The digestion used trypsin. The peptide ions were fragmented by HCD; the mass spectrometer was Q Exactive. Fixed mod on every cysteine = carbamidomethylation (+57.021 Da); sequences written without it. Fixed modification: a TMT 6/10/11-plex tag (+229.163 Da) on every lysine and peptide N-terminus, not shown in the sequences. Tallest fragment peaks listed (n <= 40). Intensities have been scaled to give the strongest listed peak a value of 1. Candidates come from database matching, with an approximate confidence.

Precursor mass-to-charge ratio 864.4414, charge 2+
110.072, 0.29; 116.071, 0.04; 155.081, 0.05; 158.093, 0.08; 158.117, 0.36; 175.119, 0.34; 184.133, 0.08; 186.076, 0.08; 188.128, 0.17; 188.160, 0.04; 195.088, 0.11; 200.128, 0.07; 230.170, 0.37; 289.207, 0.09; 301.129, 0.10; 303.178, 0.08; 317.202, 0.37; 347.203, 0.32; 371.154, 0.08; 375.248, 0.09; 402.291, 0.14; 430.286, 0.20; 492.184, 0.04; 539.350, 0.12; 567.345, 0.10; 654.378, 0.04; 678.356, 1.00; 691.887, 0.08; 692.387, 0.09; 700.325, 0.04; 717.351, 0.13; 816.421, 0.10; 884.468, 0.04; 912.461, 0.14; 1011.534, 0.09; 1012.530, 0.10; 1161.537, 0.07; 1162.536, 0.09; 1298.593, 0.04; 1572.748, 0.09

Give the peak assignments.
175.119 y1, 347.203 y3, 717.351 y7, 816.421 y8, 1161.537 y11, 1298.593 y12, 317.202 b1, 430.286 b2, 567.345 b3, 654.378 b4, 912.461 b6, 1011.534 b7, 158.093 y1-NH3, 700.325 y7-NH3, 289.207 a1, 402.291 a2, 539.350 a3, 884.468 a6, 371.154 internal-PASD, 110.072 Imm-H, 230.170 cleaved tag, 1012.530 b7 13C, 1162.536 y11 13C

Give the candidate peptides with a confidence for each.
- SLHSEEVPASDTAR (firm, 99%)

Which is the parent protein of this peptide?
IQ motif and SEC7 domain-containing protein 1 (Iqsec1, Q8R0S2), residues 260 to 273.

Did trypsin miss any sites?
None.

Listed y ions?
y1, y3, y7, y8, y11 and y12.

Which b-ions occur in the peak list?
b1, b2, b3, b4, b6 and b7.